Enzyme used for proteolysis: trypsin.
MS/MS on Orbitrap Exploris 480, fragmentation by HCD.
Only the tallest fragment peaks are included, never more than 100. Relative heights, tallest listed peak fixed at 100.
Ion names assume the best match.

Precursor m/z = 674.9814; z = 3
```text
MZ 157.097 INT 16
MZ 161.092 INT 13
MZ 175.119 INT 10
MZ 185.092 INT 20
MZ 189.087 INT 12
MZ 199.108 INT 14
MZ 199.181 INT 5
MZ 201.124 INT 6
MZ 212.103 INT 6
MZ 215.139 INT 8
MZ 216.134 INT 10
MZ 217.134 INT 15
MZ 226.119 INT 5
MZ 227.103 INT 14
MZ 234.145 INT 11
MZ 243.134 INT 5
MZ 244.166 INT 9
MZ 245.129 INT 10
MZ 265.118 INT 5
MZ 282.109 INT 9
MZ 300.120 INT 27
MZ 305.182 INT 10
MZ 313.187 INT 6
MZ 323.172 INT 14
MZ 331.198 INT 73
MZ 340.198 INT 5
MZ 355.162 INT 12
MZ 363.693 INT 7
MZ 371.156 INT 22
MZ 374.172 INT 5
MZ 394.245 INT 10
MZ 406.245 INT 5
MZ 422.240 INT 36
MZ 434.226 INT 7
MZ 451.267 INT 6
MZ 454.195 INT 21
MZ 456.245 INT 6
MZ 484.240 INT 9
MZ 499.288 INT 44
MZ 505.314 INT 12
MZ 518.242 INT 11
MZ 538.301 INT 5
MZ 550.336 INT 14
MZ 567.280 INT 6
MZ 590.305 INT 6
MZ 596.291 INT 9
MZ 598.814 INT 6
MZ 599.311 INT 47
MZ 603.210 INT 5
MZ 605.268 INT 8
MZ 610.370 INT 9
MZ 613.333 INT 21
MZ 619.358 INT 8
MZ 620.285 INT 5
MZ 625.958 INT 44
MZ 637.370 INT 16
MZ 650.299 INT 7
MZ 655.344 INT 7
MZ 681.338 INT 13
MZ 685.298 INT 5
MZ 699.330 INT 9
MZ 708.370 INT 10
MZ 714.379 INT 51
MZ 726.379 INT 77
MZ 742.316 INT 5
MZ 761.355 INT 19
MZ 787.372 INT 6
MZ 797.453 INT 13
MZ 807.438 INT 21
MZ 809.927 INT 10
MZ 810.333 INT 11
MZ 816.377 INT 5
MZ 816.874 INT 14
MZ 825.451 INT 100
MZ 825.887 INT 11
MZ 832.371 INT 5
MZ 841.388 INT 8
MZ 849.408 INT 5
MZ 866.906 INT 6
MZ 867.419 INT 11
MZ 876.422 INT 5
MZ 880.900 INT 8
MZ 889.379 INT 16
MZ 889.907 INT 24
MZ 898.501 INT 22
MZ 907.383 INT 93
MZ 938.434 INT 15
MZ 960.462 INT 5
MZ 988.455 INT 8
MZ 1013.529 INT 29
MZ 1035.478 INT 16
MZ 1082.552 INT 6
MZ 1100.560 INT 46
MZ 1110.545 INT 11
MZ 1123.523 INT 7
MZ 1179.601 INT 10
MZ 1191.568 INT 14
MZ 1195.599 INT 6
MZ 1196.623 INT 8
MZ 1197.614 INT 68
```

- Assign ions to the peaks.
  a2 217.134, b2 245.129, y3 305.182, internal-PEQ 355.162, b3 374.172, y4 434.226, y8^2 454.195, y9^2 518.242, y11^2 596.291, internal-PC[Carbamidomethyl]SEE 603.210, y17^3 625.958, y6 650.299, y13^2 681.338, internal-PEQC[Carbamidomethyl]GI 685.298, y14^2 761.355, y7 810.333, y15-H2O^2 816.377, y15-NH3^2 816.874, b7 832.371, y16-H2O^2 880.900, y16^2 889.907, y8 907.383, y17^2 938.434, a9 960.462, b9 988.455, y9 1035.478, y11 1191.568, b11-H2O 1195.599

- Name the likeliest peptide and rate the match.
  FPEQC[Carbamidomethyl]GIGVKPC[Carbamidomethyl]SEEGTK
How sure: firm, 99%